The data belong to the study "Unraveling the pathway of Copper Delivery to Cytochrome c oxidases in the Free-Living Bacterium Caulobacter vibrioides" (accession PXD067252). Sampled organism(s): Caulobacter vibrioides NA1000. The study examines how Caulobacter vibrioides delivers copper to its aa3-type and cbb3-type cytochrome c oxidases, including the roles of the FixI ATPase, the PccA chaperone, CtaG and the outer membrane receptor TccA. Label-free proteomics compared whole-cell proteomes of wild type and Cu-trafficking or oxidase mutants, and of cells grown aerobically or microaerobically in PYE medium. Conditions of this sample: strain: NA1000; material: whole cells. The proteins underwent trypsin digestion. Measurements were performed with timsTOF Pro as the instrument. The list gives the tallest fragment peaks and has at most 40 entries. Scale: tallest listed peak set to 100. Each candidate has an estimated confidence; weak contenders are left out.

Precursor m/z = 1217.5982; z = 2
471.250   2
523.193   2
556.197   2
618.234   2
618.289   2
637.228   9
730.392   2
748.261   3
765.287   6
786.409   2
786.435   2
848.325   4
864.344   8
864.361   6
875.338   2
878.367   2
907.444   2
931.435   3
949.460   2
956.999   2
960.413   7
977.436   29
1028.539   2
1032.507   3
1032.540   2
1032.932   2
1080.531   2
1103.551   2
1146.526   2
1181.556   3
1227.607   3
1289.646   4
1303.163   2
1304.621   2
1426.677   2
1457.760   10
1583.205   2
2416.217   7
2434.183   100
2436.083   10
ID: MDFENQVIPASVAGGVGATLTN[Deamidated]GGK 65%
Measured neutral mass: 2433.182 Da
Peak labels: 523.193 is b4 | 637.228 is b5 | 748.261 is b6-NH3 | 765.287 is b6 | 864.361 is b7 | 960.413 is b8-NH3 | 977.436 is b8 | 1032.540 is y12 | 1103.551 is y13 | 1289.646 is y15 | 1457.760 is y17 | 2434.183 is p